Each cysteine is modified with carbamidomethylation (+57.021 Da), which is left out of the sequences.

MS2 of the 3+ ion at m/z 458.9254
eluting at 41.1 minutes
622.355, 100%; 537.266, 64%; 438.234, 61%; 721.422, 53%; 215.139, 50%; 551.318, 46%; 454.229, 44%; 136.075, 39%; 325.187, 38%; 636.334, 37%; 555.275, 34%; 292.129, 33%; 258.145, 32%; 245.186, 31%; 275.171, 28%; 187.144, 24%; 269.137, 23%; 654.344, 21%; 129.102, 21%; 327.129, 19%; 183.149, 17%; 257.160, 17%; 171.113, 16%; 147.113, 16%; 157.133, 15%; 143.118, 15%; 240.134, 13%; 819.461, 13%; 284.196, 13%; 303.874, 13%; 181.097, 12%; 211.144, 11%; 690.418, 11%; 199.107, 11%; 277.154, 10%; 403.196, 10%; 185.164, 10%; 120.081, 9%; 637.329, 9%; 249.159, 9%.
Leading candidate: PLNETVVALYQK
P(correct): 0.99
Modified residues: none | Theoretical neutral mass: 1373.7555 Da | Backbone bonds with an ion: 10 of 11 | Neutral mass: 1373.754 Da | Peptide ends: one end was not made by the enzyme | Order not fixed by the main ion series: P1-L2
Identified fragments:
622.355, 100% y5; 537.266, 64% b5-H2O; 438.234, 61% y3; 721.422, 53% y6; 215.139, 50% ?; 551.318, 46% y4; 454.229, 44% b4; 136.075, 39% Imm-Y; 325.187, 38% b3; 636.334, 37% b6-H2O; 555.275, 34% b5; 292.129, 33% int. YQ; 258.145, 32% y2-NH3; 245.186, 31% ?; 275.171, 28% y2; 187.144, 24% ?; 269.137, 23% ?; 654.344, 21% b6; 129.102, 21% y1-H2O; 327.129, 19% ?; 183.149, 17% a2; 257.160, 17% y2-H2O; 171.113, 16% int. VA; 147.113, 16% y1; 157.133, 15% ?; 143.118, 15% int. VA-CO; 240.134, 13% ?; 819.461, 13% ?; 284.196, 13% int. VAL; 303.874, 13% ?; 181.097, 12% ?; 211.144, 11% b2; 690.418, 11% ?; 199.107, 11% ?; 277.154, 10% int. LY; 403.196, 10% ?; 185.164, 10% ?; 120.081, 9% ?; 637.329, 9% ?; 249.159, 9% int. LY-CO.

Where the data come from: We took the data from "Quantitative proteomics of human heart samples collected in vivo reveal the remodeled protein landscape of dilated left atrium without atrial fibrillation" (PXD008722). Sample source (organism): Homo sapiens. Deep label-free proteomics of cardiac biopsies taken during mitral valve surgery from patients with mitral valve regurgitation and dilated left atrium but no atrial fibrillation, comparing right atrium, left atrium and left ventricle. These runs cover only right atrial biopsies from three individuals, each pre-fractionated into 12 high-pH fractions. Sample details: material: right atrium biopsy; clinical group: mitral valve regurgitation; fraction: 8. Digestion of the proteins employed trypsin. Spectra from Q Exactive, fragmentation method HCD.